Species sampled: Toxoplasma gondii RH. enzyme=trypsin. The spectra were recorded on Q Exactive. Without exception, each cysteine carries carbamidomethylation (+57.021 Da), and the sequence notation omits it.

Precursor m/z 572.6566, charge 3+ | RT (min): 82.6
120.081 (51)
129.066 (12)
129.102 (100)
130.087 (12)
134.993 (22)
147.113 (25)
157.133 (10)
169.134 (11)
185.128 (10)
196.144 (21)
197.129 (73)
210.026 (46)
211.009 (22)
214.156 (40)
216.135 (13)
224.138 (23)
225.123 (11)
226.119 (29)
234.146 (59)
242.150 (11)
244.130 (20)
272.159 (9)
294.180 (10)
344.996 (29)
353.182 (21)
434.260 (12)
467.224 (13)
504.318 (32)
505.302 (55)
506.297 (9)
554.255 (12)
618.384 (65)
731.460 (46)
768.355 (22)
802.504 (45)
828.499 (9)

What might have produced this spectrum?
QLQDSVDKALLASLSK
Posterior probability: 99%

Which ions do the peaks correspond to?
129.102 y1-H2O
618.384 y6
234.146 y2
505.302 y5
731.460 y7
802.504 y8
214.156 a2
147.113 y1
224.138 b2-H2O
768.355 b7-H2O
353.182 b3-NH3
244.130 int DK
216.135 y2-H2O
467.224 b4-H2O
434.260 y4
130.087 y1-NH3
554.255 b5-H2O
225.123 b2-NH3
242.150 b2
157.133 int AL-CO
185.128 int AL
272.159 int LAS

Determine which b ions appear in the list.
b2.